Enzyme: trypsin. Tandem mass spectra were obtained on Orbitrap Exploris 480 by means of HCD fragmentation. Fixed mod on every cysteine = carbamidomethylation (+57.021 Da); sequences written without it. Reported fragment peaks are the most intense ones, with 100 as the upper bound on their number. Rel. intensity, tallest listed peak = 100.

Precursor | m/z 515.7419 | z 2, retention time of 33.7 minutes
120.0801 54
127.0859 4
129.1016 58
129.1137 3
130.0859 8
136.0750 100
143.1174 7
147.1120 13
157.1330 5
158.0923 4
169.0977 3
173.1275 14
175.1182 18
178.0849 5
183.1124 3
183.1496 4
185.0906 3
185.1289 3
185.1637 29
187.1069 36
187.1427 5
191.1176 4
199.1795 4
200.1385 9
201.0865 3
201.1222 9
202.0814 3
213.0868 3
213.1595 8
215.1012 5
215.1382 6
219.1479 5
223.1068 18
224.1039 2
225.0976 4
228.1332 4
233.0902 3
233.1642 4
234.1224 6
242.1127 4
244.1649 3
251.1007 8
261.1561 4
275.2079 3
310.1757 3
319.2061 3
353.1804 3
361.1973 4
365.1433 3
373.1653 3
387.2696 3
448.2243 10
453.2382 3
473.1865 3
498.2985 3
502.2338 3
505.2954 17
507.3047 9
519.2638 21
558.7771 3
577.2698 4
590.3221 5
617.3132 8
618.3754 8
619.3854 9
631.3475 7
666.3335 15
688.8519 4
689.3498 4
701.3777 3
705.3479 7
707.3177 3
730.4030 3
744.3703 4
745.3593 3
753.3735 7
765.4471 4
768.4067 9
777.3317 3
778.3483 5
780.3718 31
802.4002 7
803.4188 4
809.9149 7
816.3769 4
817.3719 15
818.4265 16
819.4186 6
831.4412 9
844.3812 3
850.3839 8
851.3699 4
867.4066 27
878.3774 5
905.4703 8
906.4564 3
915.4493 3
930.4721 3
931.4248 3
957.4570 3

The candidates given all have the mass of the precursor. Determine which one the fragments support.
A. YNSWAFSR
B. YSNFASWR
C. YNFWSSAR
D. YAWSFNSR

B (YSNFASWR).

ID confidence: almost certain, 99%
Peak labels: 175.12 is y1+, 361.20 is y2+, 448.22 is y3+, 519.26 is y4+, 666.33 is y5+, 780.37 is y6+, 867.41 is y7+, 251.10 is b2+, 365.14 is b3+, 158.09 is y1-NH3+, 502.23 is y4-NH3+, 850.38 is y7-NH3+, 233.09 is b2-H2O+, 223.11 is a2+, 120.08 is imm. F, 129.11 is imm. R, 136.08 is imm. Y